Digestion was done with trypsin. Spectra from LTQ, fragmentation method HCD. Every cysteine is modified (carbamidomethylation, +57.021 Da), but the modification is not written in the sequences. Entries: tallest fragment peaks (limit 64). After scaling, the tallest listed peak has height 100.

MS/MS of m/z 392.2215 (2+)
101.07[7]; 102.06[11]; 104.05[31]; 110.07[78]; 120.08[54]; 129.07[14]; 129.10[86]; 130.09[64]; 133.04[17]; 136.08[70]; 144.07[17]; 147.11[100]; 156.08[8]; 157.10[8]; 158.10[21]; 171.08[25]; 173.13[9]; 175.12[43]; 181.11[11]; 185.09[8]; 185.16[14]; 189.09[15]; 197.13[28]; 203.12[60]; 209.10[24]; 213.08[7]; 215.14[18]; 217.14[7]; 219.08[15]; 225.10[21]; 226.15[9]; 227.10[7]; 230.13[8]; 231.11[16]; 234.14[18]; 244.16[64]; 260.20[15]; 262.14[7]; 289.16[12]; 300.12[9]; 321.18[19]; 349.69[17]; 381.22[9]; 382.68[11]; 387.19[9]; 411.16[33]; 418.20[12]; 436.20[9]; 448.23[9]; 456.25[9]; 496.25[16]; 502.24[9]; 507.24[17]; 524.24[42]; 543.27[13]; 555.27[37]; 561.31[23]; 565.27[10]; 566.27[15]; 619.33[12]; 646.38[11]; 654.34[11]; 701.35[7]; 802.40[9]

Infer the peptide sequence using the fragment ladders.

Given a precursor m/z of 392.2215 and a charge of 2+, the neutral mass equals 782.428 Da.

y ladder, read from the C-terminal end, beginning with water plus a proton (19.018):
y1 147.11: +128.09 = K
y2 260.20: +113.09 = L/I
y? 646.38: +386.18 = a stretch that the mass alone does not identify
From the last y ion up to MH+: 137.06 = H

Reading the b ions from the N-terminus, with a proton (1.007) as the start:
b2 209.10: +208.09 = maybe A + H; order not shown
b4 411.16: +202.06 = maybe A + M, or D + S; order not shown
b5 524.24: +113.08 = L/I
Step from the last b ion to MH+ less water: 241.19 = maybe K + L/I; order not shown

Joining the ladders at b 209.10 and y 646.38: 71.04 = A

Reading, N- to C-terminus: HA(202.06 Da)LLK (unresolved stretches are given as masses). L is written for L/I.

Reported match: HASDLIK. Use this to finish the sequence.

SD accounts for the 202.06 gap (calc. 202.059).
Whole peptide: calculated 782.429 Da, measured 782.428.

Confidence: strong, 90%
Assignments: immonium H (110.07) | y1-18 (129.10) | y1-17 (130.09) | y1 (147.11) | a2 (181.11) | b2 (209.10) | y2 (260.20) | internal ASDL (387.19) | b4 (411.16) | a5 (496.25) | b5 (524.24) | y6 (646.38)